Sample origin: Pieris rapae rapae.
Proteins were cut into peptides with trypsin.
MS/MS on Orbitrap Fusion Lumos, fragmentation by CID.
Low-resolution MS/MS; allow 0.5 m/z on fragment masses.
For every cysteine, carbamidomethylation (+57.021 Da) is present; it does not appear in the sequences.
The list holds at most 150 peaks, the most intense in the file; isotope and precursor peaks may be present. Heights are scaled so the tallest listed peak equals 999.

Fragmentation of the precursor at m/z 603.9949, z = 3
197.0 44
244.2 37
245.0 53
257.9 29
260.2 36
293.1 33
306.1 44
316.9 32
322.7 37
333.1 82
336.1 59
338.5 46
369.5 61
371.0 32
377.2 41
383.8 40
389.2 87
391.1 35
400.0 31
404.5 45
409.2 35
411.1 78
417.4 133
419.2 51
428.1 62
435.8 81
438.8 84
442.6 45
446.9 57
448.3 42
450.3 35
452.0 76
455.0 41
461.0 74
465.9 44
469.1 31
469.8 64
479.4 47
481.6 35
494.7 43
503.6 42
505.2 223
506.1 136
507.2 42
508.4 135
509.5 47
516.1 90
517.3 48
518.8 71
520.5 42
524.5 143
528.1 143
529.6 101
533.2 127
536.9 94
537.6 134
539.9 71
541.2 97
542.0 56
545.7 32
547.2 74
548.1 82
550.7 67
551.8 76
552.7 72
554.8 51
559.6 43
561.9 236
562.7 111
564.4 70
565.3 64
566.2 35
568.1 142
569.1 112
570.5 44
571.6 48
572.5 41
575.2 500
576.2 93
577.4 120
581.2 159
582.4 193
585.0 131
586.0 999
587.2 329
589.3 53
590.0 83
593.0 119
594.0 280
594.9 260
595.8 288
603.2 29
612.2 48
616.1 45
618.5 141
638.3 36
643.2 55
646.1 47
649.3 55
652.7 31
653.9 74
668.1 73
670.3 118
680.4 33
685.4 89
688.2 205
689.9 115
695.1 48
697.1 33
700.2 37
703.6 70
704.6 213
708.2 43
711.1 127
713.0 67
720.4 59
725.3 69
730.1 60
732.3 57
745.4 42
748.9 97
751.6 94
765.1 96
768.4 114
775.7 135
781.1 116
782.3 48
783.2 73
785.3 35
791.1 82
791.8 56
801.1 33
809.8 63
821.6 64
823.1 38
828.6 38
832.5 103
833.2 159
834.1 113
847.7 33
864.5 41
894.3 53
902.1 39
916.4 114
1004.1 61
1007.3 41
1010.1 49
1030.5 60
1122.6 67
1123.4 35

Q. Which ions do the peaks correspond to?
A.
* 260.2 = y2 +LK
* 389.2 = y3 +E
* 575.2 = y4 +W
* 688.2 = y5 +L
* 916.4 = y7 +DL
* 748.9 = y12²⁺
* 505.2 = b10²⁺
* 1122.6 = b11 +L
* 561.9 = b11²⁺
* 618.5 = b12²⁺ +L
* 832.5 = b15²⁺ +WEL
* 670.3 = y5-H2O
* 438.8 = b9-H2O²⁺
* 576.2 = y4 M+1

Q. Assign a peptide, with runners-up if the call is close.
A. GSGLHDTILDLLWELK
Certainty: very strong, 99%
Close rivals: -

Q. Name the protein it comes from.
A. C-type lectin domain-containing protein (PIBRA_LOCUS7486, A0A9P0XAK5, Pieris brassicae), residues 357 to 372 (shared; other genes: 1).

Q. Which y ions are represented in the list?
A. y2, y3, y4, y5, y7 and y12.